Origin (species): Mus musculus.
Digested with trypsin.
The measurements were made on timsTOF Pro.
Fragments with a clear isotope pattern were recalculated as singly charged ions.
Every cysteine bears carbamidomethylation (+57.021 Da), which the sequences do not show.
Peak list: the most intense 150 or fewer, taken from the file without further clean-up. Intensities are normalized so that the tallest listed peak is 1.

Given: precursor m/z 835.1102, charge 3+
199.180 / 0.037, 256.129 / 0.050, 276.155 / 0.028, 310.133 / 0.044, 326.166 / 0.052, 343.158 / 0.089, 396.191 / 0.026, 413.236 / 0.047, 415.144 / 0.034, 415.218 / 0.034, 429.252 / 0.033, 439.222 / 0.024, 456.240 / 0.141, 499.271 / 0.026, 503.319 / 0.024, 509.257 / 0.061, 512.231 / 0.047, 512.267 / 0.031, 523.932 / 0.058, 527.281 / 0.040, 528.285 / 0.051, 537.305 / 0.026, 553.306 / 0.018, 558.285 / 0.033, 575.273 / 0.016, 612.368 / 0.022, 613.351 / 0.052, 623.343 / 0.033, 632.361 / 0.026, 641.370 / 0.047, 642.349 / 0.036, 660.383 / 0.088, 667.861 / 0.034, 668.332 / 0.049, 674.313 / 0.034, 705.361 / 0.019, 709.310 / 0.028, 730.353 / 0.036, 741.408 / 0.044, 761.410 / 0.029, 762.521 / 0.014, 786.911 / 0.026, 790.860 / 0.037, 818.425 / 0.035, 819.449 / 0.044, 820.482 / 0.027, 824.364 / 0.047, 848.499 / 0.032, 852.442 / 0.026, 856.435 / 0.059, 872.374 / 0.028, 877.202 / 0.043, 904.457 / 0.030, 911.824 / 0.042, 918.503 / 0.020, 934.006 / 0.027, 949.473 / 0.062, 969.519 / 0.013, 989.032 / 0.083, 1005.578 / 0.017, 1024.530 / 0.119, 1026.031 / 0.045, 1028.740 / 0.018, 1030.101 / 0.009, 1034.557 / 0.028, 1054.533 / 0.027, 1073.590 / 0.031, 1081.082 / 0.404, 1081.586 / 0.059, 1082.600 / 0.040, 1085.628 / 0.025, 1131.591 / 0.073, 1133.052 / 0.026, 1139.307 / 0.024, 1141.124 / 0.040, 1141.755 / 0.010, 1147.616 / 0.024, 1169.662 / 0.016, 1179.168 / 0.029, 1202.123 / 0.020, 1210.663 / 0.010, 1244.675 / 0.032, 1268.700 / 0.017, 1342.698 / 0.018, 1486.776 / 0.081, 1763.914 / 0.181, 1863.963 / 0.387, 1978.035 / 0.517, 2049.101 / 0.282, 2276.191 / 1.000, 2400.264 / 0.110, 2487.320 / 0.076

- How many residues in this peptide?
  It contains 21 residues.

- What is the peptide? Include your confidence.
  1. NLDLALTEFELINKEEELLEK, 99%

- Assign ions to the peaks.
  276.155 = y2 | 343.158 = b3 | 413.236 = internal LDLA | 415.218 = internal ALTE | 439.222 = b4-NH3 | 456.240 = b4 | 527.281 = b5 | 613.351 = y5-H2O | 623.343 = b6-NH3 | 741.408 = b7 | 852.442 = b8-H2O | 989.032 = y16++ | 1024.530 = y17++ | 1081.082 = y18++ | 1081.586 = y18++ iso1 | 1131.591 = y9 | 1244.675 = y10 | 1486.776 = b13 | 1863.963 = y15 | 2276.191 = y19

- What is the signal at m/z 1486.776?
  mz=1486.776; ion=b13; description=the first 13 residues (NLDLALTEFELIN), charge 1+